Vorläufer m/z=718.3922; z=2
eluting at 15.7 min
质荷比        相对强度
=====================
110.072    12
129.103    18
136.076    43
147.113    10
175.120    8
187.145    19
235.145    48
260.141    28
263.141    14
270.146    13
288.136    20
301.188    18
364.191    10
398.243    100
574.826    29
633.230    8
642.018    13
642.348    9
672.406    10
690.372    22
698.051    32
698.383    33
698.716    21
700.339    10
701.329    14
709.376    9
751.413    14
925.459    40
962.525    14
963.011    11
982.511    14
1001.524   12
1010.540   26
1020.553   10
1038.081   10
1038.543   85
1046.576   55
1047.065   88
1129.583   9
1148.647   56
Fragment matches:
y1 +K	147.113
y3 +PG	301.188
y4 +P	398.243
y11	1148.647
y11^2	574.826
b2 +TW	288.136
b6	709.376
b8 +SE	925.459
b9 +I	1038.543
y1-H2O	129.103
a2	260.141
a9	1010.540
Candidate: TWPARPSEIPPGK
Confidence: 99%
Other possibilities: none found
Modified residues: none
Elemental formula: C66H102N18O18
Error: +5.5 ppm
Bond coverage: 6 of 12
Protein's organism: Acididesulfobacillus acetoxydans
Precursor neutral mass: 1434.770 Da
Order taken from the database: T1-W2, P3-P6, S7-E8, P11-G12

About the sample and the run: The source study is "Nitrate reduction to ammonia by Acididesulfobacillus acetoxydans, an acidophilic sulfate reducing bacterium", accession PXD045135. The sample is from Acididesulfobacillus acetoxydans. The sample: strain: DSM 29876; material: cells; medium: anoxic basal medium with glycerol and yeast extract; time: mid-exponential phase; treatment: nitrate as electron acceptor (20 mM nitrate). Enzymatic digestion was performed using trypsin. The mass spectrometer used was Orbitrap Exploris 480, with HCD as the fragmentation method.